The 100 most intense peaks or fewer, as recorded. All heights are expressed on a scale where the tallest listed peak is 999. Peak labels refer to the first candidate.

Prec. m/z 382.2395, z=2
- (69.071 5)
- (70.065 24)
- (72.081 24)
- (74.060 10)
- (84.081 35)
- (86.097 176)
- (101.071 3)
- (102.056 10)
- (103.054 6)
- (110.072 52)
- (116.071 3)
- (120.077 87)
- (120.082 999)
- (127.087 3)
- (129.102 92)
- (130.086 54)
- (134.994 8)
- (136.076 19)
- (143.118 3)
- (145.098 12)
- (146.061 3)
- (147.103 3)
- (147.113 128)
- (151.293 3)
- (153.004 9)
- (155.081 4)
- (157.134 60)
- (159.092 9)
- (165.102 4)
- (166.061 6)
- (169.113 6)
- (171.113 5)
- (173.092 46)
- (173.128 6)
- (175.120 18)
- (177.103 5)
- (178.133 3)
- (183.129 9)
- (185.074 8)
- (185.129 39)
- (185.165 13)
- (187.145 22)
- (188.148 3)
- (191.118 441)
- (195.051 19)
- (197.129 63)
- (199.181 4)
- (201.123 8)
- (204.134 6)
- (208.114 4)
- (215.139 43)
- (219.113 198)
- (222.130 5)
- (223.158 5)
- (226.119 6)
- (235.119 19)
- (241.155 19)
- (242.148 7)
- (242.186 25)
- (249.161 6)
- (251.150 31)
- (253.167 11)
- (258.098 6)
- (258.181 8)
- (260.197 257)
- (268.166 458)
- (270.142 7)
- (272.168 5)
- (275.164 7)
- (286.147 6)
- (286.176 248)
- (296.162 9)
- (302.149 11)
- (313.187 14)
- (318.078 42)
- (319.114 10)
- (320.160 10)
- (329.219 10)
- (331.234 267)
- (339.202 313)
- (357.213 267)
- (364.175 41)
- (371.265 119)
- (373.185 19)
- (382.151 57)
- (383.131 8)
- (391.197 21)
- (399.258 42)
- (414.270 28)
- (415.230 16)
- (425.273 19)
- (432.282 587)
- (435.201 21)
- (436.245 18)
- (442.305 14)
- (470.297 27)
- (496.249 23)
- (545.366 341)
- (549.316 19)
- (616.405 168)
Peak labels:
147.113	y1 +K
260.197	y2 +I
331.234	y3 +A
432.282	y4 +T
545.366	y5 +I
616.405	y6 +A
219.113	b2 +FA
129.102	y1-H2O
130.086	y1-NH3
242.186	y2-H2O
414.270	y4-H2O
415.230	b4-H2O
191.118	a2
145.098	int(TA-CO)
155.081	int(TA-H2O)
157.134	int(AI-CO)
173.092	int(TA)
185.129	int(AI)
187.145	int(IT-CO)
197.129	int(IT-H2O)
215.139	int(IT)
268.166	int(AIT-H2O)
286.176	int(AIT)
357.213	int(AITA)
399.258	int(ITAI)
74.060	Imm-T
84.081	Imm-K-NH3
86.097	Imm-L/I
120.082	Imm-F
188.148	int(IT-CO) iso1
Peptide call: FAITAIK
Confidence: very strong
Mods: none | Monoisotopic mass: 762.4640 Da | Intensity explained: 79% | Cleavages seen: 6 of 6 | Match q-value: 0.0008 | Observed mass: 762.464 Da | Order not shown by the fragments: none

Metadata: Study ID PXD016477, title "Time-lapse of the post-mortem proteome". The sample is from Mus musculus. The enzyme used for digestion was trypsin. These spectra were measured on Q Exactive.